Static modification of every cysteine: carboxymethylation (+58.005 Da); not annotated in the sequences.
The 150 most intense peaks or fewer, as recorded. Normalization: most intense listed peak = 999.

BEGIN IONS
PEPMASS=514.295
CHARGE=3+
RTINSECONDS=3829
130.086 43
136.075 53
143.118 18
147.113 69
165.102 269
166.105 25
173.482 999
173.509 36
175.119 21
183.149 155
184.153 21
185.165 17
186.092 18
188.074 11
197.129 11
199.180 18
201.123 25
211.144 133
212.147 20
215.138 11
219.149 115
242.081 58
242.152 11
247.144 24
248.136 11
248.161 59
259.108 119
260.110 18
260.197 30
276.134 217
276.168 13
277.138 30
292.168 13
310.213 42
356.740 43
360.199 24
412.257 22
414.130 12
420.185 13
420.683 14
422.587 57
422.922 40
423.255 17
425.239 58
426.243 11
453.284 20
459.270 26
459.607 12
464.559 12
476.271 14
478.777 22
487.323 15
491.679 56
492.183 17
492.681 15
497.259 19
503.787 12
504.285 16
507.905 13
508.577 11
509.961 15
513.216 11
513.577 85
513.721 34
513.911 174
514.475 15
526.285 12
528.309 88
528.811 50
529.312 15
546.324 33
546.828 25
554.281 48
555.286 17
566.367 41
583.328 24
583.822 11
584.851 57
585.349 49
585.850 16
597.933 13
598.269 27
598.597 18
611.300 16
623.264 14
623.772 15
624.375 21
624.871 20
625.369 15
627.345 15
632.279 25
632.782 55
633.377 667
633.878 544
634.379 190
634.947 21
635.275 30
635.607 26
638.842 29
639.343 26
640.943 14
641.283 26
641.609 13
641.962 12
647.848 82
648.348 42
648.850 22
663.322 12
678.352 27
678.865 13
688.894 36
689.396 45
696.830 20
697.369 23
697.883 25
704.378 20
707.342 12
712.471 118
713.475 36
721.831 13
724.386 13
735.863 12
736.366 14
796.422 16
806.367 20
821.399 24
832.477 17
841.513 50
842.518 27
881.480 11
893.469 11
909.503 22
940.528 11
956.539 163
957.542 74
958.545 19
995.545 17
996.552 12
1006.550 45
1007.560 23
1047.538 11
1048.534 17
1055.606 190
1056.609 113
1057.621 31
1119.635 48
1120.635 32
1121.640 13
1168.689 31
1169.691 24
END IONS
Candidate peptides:
1. FQPLVDEPKNLIK (confident, 99%)
Modifications: none | Molecular formula: C72H117N17O20 | Calculated mass: 1539.8661 Da | Backbone bonds with an ion: 9 of 12 | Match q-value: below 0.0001 | Observed mass: 1539.863 Da
Annotated peaks: 130.086 is y(1)-17, 147.113 is y(1), 248.136 is a(2), 259.108 is b(2)-17, 260.110 is b(2)-17 M+1, 260.197 is y(2), 276.134 is b(2), 277.138 is b(2) M+1, 310.213 is internal PLV, 356.740 is y(6)^2, 412.257 is y(7)-18^2, 422.587 is y(11)^3, 422.922 is y(11)^3 M+1, 423.255 is y(11)^3 M+2, 425.239 is internal PLVD, 426.243 is internal PLVD M+1, 453.284 is internal PKNL, 478.777 is y(8)^2, 487.323 is y(4), 528.309 is y(9)^2, 528.811 is y(9)^2 M+1, 529.312 is y(9)^2 M+2, 554.281 is internal PLVDE, 555.286 is internal PLVDE M+1, 566.367 is internal PKNLI, 584.851 is y(10)^2, 585.349 is y(10)^2 M+1, 585.850 is y(10)^2 M+2, 624.375 is y(11)-18^2, 624.871 is y(11)-18^2 M+1, 625.369 is y(11)-18^2 M+2, 633.377 is y(11)^2, 633.878 is y(11)^2 M+1, 634.379 is y(11)^2 M+2, 697.883 is b(12)^2, 712.471 is y(6), 713.475 is y(6) M+1, 841.513 is y(7), 842.518 is y(7) M+1, 956.539 is y(8), 957.542 is y(8) M+1, 958.545 is y(8) M+2, 1055.606 is y(9), 1056.609 is y(9) M+1, 1057.621 is y(9) M+2, 1168.689 is y(10), 1169.691 is y(10) M+1

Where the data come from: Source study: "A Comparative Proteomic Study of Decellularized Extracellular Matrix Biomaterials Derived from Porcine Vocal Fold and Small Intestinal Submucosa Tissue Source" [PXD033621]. Biological source: Sus scrofa. Recorded for this sample: material: vocal fold; treatment: native (not decellularized). Protein cleavage by trypsin. Instrument = Orbitrap Fusion.